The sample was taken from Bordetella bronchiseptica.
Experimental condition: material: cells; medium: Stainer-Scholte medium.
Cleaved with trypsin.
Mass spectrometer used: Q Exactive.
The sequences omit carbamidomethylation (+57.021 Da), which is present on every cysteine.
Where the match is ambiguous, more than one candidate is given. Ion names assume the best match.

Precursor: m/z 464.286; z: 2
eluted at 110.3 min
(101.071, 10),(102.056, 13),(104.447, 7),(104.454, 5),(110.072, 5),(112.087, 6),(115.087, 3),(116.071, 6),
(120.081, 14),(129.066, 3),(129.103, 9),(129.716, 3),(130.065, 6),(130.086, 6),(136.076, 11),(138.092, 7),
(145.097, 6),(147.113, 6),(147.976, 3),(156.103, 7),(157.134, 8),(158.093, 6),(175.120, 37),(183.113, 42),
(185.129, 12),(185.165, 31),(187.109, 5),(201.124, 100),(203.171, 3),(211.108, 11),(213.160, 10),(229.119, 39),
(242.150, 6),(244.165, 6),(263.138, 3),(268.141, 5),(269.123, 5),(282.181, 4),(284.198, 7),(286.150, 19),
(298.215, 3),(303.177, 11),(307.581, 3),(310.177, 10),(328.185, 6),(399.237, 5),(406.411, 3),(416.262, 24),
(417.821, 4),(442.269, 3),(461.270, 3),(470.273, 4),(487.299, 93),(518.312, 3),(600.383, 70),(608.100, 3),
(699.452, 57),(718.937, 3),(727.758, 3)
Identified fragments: y1 175.12, y2 303.18, y3 416.26, y4 487.30, y5 600.38, y6 699.45, b2 229.12, b3 328.19, y1-NH3 158.09, y2-NH3 286.15, y3-NH3 399.24, y4-NH3 470.27, b2-H2O 211.11, b3-H2O 310.18, a1 102.06, a2 201.12, int IA-CO 157.13, int IA 185.13, int VI-CO 185.17, int VI 213.16, int LQ 242.15, int VIA 284.20, int IAL 298.22, immonium Q 101.07, immonium R-NH3 112.09
Proposed sequence: EVVIALQR
Certainty: 99%
Formula: C41H74N12O12; Monoisotopic mass: 926.5549 Da; Share of listed intensity explained: 74%; Bonds covered: 6 of 7; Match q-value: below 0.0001; Order not shown by the fragments: E1-V2